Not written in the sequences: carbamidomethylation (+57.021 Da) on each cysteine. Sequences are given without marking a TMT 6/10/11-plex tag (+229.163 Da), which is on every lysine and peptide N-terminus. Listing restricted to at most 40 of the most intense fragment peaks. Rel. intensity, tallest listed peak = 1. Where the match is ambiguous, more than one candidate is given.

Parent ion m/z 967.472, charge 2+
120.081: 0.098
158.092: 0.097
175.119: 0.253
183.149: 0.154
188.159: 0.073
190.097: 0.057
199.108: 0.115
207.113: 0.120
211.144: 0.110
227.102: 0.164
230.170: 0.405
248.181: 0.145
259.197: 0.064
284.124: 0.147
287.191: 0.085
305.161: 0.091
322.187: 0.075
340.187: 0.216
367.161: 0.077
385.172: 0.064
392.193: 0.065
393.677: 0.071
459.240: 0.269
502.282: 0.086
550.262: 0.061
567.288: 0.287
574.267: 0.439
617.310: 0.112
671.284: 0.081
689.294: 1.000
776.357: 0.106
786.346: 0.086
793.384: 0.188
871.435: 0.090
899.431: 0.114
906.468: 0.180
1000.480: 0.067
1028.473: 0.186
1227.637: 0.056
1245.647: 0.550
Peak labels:
y1 +R: 175.12
y2 +F: 322.19
y5 +GTS: 567.29
y7 +PE: 793.38
y8 +L: 906.47
y11 +PLE: 1245.65
b1 +G: 287.19
b3 +GD: 459.24
b4 +D: 574.27
b5 +D: 689.29
b6 +P: 786.35
b7 +L: 899.43
b8 +E: 1028.47
y1-NH3: 158.09
y2-NH3: 305.16
y3-NH3: 392.19
y5-NH3: 550.26
y7-NH3: 776.36
y11-H2O: 1227.64
b5-H2O: 671.28
a1: 259.20
a7: 871.44
a8: 1000.48
int. PL-CO: 183.15
int. PE-CO: 199.11
int. PL: 211.14
int. PE: 227.10
int. PEG: 284.12
int. PLE: 340.19
int. PEGT: 385.17
immonium F: 120.08
whole tag: 230.17
Suggested sequence: GGDDDPLELPEGTSFR (confidence 99%)
Mods: only the fixed ones | Intensity explained: 89% | Bond coverage: 11 of 15 | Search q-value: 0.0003 | Taxon: Rattus norvegicus | Precursor neutral mass: 1932.929 Da | Residues whose order the peaks leave open: G2-D3, P10-E11, G12-S14

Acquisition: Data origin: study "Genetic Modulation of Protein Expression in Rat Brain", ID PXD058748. Species sampled: Rattus norvegicus. Experimental condition: material: whole brain. Proteolysis was carried out with trypsin. Spectra from Orbitrap Fusion, fragmentation method HCD.